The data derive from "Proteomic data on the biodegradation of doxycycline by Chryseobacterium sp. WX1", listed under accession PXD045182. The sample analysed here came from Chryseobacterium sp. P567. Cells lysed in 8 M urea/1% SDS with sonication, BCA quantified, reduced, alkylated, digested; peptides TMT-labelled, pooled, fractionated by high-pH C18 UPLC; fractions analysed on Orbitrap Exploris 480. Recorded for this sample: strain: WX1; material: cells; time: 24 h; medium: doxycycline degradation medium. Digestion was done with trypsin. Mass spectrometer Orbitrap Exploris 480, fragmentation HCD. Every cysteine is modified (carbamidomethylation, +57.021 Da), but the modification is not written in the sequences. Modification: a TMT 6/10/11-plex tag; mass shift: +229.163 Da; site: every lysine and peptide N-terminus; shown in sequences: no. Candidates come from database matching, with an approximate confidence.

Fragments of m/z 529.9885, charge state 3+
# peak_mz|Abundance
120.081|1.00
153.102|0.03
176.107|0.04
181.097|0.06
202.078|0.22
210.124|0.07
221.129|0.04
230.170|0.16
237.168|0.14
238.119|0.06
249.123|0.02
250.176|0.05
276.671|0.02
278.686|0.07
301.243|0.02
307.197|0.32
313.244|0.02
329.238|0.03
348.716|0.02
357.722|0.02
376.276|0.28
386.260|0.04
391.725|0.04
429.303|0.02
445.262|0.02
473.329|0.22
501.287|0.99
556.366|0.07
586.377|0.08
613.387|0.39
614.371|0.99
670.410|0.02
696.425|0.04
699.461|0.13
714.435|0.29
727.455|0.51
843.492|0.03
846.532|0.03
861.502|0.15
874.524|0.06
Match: VGDLIFTGT(-h2o)PK - fairly confident
Share of listed intensity explained: 93%
Fragment annotation: y1 +K 376.276, y2 +P 473.329, y2++ 237.168, y3 +T(-h2o) 556.366, y3++ 278.686, y4 +G 613.387, y4++ 307.197, y5 +T 714.435, y5++ 357.722, y6 +F 861.502, b1 +V 329.238, b2 +G 386.260, b3 +D 501.287, b4 +L 614.371, b5 +I 727.455, b6 +F 874.524, y5-H2O 696.425, y5-H2O++ 348.716, y6-H2O 843.492, a1 301.243, a4 586.377, a5 699.461, a6 846.532, internal T(-h2o)P-CO 153.102, internal T(-h2o)P 181.097, internal FT-CO 221.129, internal GT(-h2o)P 238.119, internal FT 249.123, immonium F 120.081, whole tag 230.170